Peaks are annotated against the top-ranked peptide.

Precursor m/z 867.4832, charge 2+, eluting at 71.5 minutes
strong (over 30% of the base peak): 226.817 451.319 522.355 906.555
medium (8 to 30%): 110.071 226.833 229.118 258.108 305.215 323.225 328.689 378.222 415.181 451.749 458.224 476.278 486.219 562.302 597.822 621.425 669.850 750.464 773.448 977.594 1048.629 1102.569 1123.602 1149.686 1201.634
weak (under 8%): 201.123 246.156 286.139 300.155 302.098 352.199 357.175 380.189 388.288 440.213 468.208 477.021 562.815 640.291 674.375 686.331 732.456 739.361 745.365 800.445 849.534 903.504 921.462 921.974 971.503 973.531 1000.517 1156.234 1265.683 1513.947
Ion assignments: 451.319 = y1; 522.355 = y2; 621.425 = y3; 750.464 = y4; 849.534 = y5; 906.555 = y6; 977.594 = y7; 1048.629 = y8; 1149.686 = y9; 229.118 = b2; 300.155 = b3; 415.181 = b4; 486.219 = b5; 686.331 = b7; 732.456 = y4-H2O; 468.208 = b5-H2O; 739.361 = b8-H2O; 201.123 = a2; 458.224 = a5; 258.108 = internal-ADA; 286.139 = internal-DAV; 357.175 = internal-ADAV; 305.215 = whole tag
Possible sequences:
1. DIADAVTAAGVEVAK(tmtpro) - almost certain, 99%
Mods: a TMTpro tag on K15
Chemical formula: C69[13C]7H129N17[15N]2O26
Calculated mass: 1732.9532 Da
Precursor error: -0.8 ppm
Bonds covered: 13 of 14
Neutral mass: 1732.952 Da
Order not fixed by the main ion series: D1-I2

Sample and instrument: Digested with trypsin. The instrument in this experiment was Orbitrap Fusion Lumos.